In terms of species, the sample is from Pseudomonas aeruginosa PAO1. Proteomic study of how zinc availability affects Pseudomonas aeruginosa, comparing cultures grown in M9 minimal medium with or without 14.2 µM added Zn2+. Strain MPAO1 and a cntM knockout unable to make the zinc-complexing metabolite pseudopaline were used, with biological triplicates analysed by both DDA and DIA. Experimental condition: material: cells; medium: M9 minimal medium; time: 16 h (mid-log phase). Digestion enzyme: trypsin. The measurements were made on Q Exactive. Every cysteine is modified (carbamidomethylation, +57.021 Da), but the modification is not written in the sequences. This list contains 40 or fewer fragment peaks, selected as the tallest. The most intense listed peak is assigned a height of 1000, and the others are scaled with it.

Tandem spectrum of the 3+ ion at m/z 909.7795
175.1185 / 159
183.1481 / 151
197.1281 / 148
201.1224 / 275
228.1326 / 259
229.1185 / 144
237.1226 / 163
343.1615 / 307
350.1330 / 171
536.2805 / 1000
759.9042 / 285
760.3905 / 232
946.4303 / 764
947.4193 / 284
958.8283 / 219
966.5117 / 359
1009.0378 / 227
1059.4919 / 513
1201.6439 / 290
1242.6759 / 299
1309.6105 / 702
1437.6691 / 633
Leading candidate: ADYTDLVQVATLQSYLGSEHPYTR, 90%
Mods: none; Formula: C121H183N31O41; Theoretical neutral mass: 2726.3188 Da; Matched intensity: 61%; Bonds covered: 6 of 23; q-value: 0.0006; Protein match: HDOD domain-containing protein (PA0758, Q9I5H1); Species: Pseudomonas aeruginosa; Residues whose order the peaks leave open: A1-Y3, T4-L12, S14-L16, G17-H20, P21-T23
Matched peaks:
y1	175.12
int(DL-CO)	201.12
int(VQ)	228.13
int(DL)	229.12
b3	350.13
y4	536.28
y8	946.43
b10-NH3	1059.49
y11	1309.61
y12	1437.67